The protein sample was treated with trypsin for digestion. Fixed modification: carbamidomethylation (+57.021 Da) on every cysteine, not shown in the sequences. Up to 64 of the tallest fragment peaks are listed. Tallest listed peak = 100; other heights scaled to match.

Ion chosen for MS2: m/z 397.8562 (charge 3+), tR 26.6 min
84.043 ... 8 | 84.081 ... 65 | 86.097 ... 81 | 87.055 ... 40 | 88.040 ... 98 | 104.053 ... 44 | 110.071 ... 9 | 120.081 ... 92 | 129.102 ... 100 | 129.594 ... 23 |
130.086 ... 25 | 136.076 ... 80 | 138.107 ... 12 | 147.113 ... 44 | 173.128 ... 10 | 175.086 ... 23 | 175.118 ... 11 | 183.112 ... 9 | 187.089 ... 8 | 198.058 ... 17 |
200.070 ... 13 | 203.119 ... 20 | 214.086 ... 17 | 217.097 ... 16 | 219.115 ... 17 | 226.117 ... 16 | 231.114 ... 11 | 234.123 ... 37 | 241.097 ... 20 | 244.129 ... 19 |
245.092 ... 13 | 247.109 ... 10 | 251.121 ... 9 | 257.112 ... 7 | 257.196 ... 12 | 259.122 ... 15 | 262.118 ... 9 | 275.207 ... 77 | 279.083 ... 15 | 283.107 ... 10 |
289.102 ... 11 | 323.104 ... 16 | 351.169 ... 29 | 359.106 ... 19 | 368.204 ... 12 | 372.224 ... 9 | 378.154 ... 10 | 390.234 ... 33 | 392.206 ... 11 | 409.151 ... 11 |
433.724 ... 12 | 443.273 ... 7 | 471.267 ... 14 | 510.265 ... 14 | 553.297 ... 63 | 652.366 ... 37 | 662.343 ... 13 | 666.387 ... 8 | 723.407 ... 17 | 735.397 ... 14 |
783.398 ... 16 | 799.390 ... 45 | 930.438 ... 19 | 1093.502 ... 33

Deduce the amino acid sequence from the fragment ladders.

Precursor m/z 397.8562 at 3+ works out to 1190.547 Da neutral mass.

Start at 19.018 (water plus a proton) and follow the y series from the C-terminus:
y1 147.113: +128.095 = K
y2 275.207: +128.094 = K
y3 390.234: +115.027 = D
y4 553.297: +163.063 = Y
y5 652.366: +99.069 = V
y6 783.398: +131.032 = M
y7 930.438: +147.040 = M(+15.99)
The gap from the last y ion to the whole peptide (MH+) is 261.12, which corresponds to maybe F + N; order not shown

b series, reading in from the N-terminus, initial value a proton (1.007):
b2 262.118: +261.111 = maybe F + N; order not shown
b3 409.151: +147.033 = M(+15.99)

Together the steps give [261.111]M[Oxidation]MVYDKK, with each open stretch written as its mass.

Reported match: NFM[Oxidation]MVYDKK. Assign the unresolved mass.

261.111: NF, 261.111 by calculation
Its calculated mass is 1190.546 Da, and the precursor gives 1190.547.

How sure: 98%
Peak assignments:
| m/z | ion |
|---|---|
| 147.113 | y1 +K |
| 275.207 | y2 +K |
| 138.107 | y2^2 |
| 390.234 | y3 +D |
| 553.297 | y4 +Y |
| 652.366 | y5 +V |
| 783.398 | y6 +M |
| 392.206 | y6^2 |
| 930.438 | y7 +M[Oxidation] |
| 262.118 | b2 +NF |
| 409.151 | b3 +M[Oxidation] |
| 129.102 | y1-H2O |
| 130.086 | y1-NH3 |
| 257.196 | y2-H2O |
| 129.594 | y2-NH3^2 |
| 372.224 | y3-H2O |
| 245.092 | b2-NH3 |
| 87.055 | a1 |
| 234.123 | a2 |
| 203.119 | internal MV-CO |
| 231.114 | internal MV |
| 244.129 | internal DK |
| 279.083 | internal M[Oxidation]M |
| 378.154 | internal M[Oxidation]MV |
| 84.081 | immonium K-NH3 |
| 88.040 | immonium D |
| 104.053 | immonium M |
| 120.081 | immonium F |
| 136.076 | immonium Y |